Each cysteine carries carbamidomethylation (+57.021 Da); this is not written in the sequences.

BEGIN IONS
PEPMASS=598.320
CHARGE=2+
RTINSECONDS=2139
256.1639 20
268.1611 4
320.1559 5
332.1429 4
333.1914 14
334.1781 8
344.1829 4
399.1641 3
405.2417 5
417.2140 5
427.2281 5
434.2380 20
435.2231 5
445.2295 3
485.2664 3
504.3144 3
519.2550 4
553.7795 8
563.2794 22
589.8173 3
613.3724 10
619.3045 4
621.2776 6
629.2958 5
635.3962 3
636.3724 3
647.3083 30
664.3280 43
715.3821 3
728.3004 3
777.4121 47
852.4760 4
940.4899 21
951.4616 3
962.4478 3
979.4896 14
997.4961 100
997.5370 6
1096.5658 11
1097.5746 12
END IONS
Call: VVGYLTETWK
Posterior probability: 0.99
PTMs: none
Chemical formula: C57H86N12O16
Calculated monoisotopic mass: 1194.6285 Da
Share of listed intensity explained: 76%
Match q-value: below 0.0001
From protein: Zinc dependent phospholipase C/S1-P1 nuclease-family protein (CCNA_01183, A0A0H3C6P5)
Protein's organism: Caulobacter vibrioides
Observed mass: 1194.625 Da
Residues whose order the peaks leave open: W9-K10
Fragment annotation: b3 = 256.1639, internal-TET = 332.1429, y2 = 333.1914, internal-GYL = 334.1781, internal-LTE = 344.1829, y3-NH3 = 417.2140, y3 = 434.2380, internal-GYLT = 435.2231, internal-LTET = 445.2295, y4 = 563.2794, y5-NH3 = 647.3083, y5 = 664.3280, y6 = 777.4121, y8-H2O = 979.4896, y8 = 997.4961, y9 = 1096.5658, y9+i = 1097.5746

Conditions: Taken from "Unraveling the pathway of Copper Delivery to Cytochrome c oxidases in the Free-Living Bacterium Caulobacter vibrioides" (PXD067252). In terms of species, the sample is from Caulobacter vibrioides NA1000. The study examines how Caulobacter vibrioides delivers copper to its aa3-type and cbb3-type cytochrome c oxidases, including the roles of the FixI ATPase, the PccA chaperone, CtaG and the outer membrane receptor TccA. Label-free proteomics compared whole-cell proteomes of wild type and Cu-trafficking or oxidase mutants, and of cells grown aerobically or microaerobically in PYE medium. The sample: strain: NA1000; material: whole cells. Cleaved with trypsin. Data were collected on timsTOF Pro.